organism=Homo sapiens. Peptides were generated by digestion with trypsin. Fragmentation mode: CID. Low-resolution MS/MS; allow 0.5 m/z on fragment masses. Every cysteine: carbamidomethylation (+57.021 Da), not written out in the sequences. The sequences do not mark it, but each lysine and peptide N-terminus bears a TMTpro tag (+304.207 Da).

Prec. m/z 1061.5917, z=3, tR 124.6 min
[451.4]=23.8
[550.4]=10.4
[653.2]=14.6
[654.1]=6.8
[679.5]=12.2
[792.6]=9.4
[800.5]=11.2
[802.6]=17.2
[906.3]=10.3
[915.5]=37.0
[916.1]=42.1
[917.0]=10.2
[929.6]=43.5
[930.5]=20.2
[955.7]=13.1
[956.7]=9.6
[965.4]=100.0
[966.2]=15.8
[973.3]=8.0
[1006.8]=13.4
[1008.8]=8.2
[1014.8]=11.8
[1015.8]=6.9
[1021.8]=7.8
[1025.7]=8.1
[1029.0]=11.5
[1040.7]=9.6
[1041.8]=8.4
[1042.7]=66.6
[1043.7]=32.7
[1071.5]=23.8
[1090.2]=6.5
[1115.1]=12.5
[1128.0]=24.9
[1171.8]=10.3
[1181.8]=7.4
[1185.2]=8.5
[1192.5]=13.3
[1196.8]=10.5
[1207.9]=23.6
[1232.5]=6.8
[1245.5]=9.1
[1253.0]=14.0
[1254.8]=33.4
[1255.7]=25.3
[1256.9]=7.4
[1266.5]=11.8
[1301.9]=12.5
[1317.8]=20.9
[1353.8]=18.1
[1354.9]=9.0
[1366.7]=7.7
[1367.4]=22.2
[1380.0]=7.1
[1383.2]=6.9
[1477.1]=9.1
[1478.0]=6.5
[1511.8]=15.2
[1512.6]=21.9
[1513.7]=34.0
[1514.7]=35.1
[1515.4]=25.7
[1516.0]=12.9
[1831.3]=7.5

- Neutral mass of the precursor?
  3181.753 Da, where the mass equals 3 times (m/z − 1.00728).

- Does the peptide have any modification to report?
  No reportable modification.

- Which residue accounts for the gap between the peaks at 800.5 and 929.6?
  Subtraction gives 129.1, which matches the residue mass of glutamate (E) (129.0).

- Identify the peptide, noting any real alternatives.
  {"NYAFEIPDVPEKSEYLEVK": "99%"}

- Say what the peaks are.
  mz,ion
451.4,y1
550.4,y2
679.5,y3
792.6,y4
800.5,b4
802.6,y8 2+
915.5,y10 2+
929.6,b5
930.5,b5 isotope
955.7,y5
956.7,y5 isotope
965.4,y11 2+
1006.8,b12 2+
1042.7,b6
1043.7,b6 isotope
1071.5,y13 2+
1128.0,y14 2+
1171.8,y7
1192.5,y15 2+
1253.0,b16 2+
1254.8,b8
1255.7,b8 isotope
1353.8,b9
1354.9,b9 isotope
1366.7,b18 2+
1383.2,y18 2+

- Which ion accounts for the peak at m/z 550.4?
  The ion observed at m/z 550.4 is y2. It represents the last 2 residues (VK), charge 1+.

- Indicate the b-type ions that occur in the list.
  b4, b5, b6, b8, b9, b12, b16 and b18.